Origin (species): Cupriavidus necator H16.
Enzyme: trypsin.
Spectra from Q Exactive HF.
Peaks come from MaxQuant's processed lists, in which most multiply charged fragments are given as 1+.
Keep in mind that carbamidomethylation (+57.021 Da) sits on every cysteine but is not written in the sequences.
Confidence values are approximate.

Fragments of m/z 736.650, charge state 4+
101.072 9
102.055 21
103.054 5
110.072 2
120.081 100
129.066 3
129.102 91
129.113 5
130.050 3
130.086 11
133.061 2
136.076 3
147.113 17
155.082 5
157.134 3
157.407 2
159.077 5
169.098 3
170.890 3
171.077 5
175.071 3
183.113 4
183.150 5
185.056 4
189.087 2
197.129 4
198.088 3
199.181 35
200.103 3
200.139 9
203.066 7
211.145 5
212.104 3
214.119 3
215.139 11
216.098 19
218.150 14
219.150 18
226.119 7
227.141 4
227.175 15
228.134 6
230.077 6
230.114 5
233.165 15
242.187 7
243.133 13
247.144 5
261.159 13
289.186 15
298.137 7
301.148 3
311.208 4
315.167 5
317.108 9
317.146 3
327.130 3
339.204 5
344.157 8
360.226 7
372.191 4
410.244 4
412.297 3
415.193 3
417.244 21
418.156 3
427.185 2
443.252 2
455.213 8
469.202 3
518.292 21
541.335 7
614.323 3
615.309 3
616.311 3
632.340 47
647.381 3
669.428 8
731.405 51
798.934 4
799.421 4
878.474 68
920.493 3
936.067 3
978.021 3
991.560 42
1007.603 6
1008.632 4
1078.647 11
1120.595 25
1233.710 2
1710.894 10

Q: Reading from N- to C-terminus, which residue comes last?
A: Lysine (K)

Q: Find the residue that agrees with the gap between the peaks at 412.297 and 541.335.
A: Observed 129.038, residue mass 129.043, matched to glutamate (E).

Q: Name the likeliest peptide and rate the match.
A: ILKGEKPGAIASQTSDNLELFVNTGAAAK (99%)

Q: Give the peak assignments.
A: 101.072 -> imm. Q, 102.055 -> imm. E, 120.081 -> imm. F, 129.066 -> internal-GA, 129.102 -> y1-H2O, 130.086 -> y1-NH3, 147.113 -> y1, 155.082 -> internal-PG, 159.077 -> internal-AS, 171.077 -> internal-TS-H2O, 175.071 -> internal-SD-CO, 185.056 -> internal-SD-H2O, 189.087 -> internal-TS, 198.088 -> internal-SQ-H2O, 199.181 -> a2, 200.103 -> internal-GAA, 200.139 -> y2-H2O, 203.066 -> internal-SD, 212.104 -> internal-QT-H2O, 214.119 -> internal-VN, 215.139 -> internal-LE-CO, 216.098 -> internal-SQ, 218.150 -> y2, 219.150 -> internal-FV-CO, 226.119 -> internal-PGA, 227.175 -> b2, 228.134 -> internal-NL, 230.077 -> internal-DN, 230.114 -> internal-QT, 233.165 -> internal-LF-CO, 242.187 -> internal-LK, 243.133 -> internal-LE, 247.144 -> internal-FV, 261.159 -> internal-LF, 289.186 -> y3, 301.148 -> internal-TGAA, 315.167 -> internal-KGE, 317.108 -> internal-SDN, 317.146 -> internal-SQT, 339.204 -> internal-PGAI, 344.157 -> internal-NTGA, 360.226 -> y4, 412.297 -> b4, 417.244 -> y5, 418.156 -> internal-TSDN, 518.292 -> y6, 541.335 -> b5, 614.323 -> y7-H2O, 615.309 -> y7-NH3, 632.340 -> y7, 647.381 -> b13^2+, 669.428 -> b6, 731.405 -> y8, 798.934 -> b16^2+, 878.474 -> y9, 991.560 -> y10, 1078.647 -> b11, 1120.595 -> y11, 1710.894 -> b17